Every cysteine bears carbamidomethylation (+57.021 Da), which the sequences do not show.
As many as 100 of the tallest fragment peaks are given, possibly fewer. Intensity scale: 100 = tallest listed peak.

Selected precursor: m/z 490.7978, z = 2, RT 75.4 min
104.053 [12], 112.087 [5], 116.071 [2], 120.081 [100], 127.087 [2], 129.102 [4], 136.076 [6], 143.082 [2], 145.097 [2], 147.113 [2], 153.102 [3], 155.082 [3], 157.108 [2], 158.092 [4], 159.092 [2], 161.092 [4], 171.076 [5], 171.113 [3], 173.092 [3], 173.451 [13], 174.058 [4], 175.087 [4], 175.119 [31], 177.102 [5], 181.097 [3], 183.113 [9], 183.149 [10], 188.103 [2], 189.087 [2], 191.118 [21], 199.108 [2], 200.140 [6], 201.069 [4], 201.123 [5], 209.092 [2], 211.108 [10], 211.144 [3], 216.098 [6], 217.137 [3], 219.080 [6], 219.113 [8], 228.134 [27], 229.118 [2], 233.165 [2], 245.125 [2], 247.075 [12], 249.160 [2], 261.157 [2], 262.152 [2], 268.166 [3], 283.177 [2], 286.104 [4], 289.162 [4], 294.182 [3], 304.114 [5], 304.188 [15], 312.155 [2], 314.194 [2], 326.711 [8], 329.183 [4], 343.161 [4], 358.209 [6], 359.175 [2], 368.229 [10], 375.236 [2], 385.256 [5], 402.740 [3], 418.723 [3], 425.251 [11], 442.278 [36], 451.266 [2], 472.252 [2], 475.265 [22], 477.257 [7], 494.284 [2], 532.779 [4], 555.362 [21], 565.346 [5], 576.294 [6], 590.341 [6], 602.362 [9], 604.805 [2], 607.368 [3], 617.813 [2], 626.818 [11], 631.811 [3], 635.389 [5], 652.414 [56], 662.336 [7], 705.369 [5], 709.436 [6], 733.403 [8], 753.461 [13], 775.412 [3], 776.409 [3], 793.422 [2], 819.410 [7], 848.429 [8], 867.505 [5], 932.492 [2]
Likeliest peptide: LNTPIGPLR
How sure: 99%
Lower-ranked matches: none close
Mods: none | Monoisotopic mass: 979.5815 Da | Mass error: -0.4 ppm | Matched intensity: 35% | Cleavages seen: 7 of 8 | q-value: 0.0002 | From protein: Outer membrane protein, OMP85 family (HMPREF0397_1768, D5REY3) | Residues: 668-676 | Observed mass: 979.581 Da
Peak labels:
| m/z | ion |
|---|---|
| 112.087 | immonium R-NH3 |
| 157.108 | y1-H2O |
| 158.092 | y1-NH3 |
| 175.119 | y1 |
| 200.140 | a2 |
| 211.108 | b2-NH3 |
| 228.134 | b2 |
| 268.166 | int(PIG) |
| 312.155 | b3-NH3 |
| 326.711 | y6++ |
| 329.183 | b3 |
| 368.229 | y3-NH3 |
| 385.256 | y3 |
| 425.251 | y4-NH3 |
| 442.278 | y4 |
| 555.362 | y5 |
| 635.389 | y6-NH3 |
| 652.414 | y6 |
| 753.461 | y7 |
| 867.505 | y8 |

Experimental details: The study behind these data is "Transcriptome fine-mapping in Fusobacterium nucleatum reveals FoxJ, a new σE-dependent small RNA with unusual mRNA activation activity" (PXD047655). Species: Fusobacterium nucleatum subsp. nucleatum ATCC 23726. Experimental condition: strain: ATCC 23726; material: cells; genome: NZ_CP028109.1. The proteins were cleaved with trypsin. Tandem mass spectra were obtained on Orbitrap Fusion by means of HCD fragmentation.